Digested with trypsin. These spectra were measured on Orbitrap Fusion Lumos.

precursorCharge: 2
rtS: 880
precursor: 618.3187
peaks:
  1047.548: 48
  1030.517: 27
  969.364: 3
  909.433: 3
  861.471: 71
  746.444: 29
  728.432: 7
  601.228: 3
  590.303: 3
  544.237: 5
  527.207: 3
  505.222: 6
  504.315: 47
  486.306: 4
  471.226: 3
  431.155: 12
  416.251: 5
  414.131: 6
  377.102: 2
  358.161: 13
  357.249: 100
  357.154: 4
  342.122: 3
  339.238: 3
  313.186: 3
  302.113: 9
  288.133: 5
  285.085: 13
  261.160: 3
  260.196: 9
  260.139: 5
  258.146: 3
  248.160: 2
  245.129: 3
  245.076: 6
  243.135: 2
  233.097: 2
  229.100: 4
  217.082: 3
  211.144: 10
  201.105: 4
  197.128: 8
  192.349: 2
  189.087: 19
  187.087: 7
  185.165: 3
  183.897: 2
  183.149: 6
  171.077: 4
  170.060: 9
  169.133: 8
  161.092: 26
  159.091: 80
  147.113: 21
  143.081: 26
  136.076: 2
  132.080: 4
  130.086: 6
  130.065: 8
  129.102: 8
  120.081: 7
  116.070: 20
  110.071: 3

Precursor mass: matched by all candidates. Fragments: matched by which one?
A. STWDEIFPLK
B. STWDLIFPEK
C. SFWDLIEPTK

A

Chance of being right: 99%
Ion assignments:
- 147.113: y_1
- 260.196: y_2
- 357.249: y_3
- 504.315: y_4
- 746.444: y_6
- 861.471: y_7
- 1047.548: y_8
- 189.087: b_2
- 129.102: y_1-H2O
- 130.086: y_1-NH3
- 339.238: y_3-H2O
- 486.306: y_4-H2O
- 728.432: y_6-H2O
- 1030.517: y_8-NH3
- 171.077: b_2-H2O
- 357.154: b_3-H2O
- 601.228: b_5-H2O
- 161.092: a_2
- 183.149: int PL-CO
- 211.144: int PL
- 217.082: int DE-CO
- 243.135: int EI
- 245.076: int DE
- 245.129: int FP
- 260.139: int TW-CO
- 261.160: int IF
- 288.133: int TW
- 302.113: int WD
- 358.161: int DEI
- 431.155: int WDE
- 544.237: int WDEI
- 120.081: imm. F
- 159.091: imm. W